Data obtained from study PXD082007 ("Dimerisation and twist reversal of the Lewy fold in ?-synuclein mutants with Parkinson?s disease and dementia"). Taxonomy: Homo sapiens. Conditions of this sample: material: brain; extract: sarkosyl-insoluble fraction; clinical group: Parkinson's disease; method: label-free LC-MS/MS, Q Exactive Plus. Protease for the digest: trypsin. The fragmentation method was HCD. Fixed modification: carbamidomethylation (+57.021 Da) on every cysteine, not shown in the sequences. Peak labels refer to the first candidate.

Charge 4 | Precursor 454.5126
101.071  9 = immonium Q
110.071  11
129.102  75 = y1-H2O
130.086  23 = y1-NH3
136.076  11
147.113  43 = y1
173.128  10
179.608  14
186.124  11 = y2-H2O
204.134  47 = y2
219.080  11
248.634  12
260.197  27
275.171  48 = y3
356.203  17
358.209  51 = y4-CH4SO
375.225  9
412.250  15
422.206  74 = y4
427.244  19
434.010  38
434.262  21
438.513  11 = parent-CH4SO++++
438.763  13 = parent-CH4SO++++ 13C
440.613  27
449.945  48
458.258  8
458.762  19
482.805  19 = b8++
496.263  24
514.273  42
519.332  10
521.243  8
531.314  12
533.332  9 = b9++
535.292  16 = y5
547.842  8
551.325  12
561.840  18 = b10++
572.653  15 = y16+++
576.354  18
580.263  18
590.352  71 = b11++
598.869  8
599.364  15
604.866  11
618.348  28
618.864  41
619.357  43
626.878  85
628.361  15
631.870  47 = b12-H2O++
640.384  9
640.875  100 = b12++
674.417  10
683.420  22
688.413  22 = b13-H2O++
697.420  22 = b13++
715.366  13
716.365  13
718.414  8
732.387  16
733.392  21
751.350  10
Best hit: VLRPLRTQTGGTIM[+15.9949]AGK, confident
PTMs: oxidation on M14
Molecular formula: C77H139N25O23S
Error: +0.9 ppm
Protein: Histone deacetylase 11 (HDAC11, Q96DB2)
Position in protein: 110-126
Neutral mass: 1814.021 Da
Order not shown by the fragments: L2-Q8
Likely also present: RAQASLNSGVDLK, 3+, precursor 453.58. Ions: y2 260.20, b3 356.20, y3 375.23, b4 427.24, b5 514.27, y5 531.31, y6 618.35, y7 732.39